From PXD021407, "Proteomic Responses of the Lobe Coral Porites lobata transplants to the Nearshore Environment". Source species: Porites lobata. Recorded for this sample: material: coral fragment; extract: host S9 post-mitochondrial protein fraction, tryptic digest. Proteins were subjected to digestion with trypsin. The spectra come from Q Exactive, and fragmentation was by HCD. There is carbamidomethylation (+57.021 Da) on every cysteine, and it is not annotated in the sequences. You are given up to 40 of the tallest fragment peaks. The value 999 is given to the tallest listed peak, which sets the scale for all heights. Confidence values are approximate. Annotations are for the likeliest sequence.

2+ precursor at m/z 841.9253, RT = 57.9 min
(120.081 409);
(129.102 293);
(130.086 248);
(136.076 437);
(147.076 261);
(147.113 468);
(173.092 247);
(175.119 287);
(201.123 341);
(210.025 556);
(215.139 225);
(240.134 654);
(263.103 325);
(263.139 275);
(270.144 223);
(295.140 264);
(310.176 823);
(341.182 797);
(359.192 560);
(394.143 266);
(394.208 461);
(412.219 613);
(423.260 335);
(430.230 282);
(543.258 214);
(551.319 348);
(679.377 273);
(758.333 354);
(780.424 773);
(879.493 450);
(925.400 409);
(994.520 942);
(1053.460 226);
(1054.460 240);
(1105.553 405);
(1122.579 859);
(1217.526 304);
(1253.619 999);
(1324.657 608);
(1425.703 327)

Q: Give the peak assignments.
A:
ion	m/z
y1	147.113
y2	310.176
y3	423.260
y4	551.319
y5	679.377
y6	780.424
y7	879.493
y8	994.520
y9	1122.579
y10	1253.619
y11	1324.657
y12	1425.703
b4	359.192
b5	430.230
y1-H2O	129.102
y1-NH3	130.086
y9-NH3	1105.553
b3-H2O	240.134
b4-H2O	341.182
b5-H2O	412.219
b6-H2O	543.258
internal-TA	173.092
internal-VT	201.123
imm(Y)	136.076

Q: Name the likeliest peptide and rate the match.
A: ASVTAMQDVTQQIYK (0.99)

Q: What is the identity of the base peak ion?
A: m/z 1253.619 is assigned as y10, that is, the last 10 residues (MQDVTQQIYK), charge 1+.

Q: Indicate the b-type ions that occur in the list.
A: b4 and b5.

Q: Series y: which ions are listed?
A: y1, y2, y3, y4, y5, y6, y7, y8, y9, y10, y11 and y12.